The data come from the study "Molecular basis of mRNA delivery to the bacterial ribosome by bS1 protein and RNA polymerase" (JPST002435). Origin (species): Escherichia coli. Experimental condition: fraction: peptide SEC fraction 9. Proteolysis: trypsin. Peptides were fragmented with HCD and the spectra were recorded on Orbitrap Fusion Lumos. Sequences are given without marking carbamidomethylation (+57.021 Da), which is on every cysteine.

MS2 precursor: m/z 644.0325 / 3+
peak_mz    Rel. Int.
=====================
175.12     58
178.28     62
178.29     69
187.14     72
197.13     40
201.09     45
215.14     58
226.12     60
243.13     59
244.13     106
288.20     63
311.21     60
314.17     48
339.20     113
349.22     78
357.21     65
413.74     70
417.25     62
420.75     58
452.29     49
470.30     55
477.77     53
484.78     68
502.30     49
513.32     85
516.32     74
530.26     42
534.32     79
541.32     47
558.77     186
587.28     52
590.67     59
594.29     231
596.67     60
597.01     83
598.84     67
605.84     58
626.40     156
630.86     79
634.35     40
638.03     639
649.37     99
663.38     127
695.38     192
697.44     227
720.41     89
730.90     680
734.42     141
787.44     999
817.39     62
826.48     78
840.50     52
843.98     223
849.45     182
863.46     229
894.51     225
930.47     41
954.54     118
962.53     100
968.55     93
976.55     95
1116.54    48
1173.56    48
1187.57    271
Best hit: none found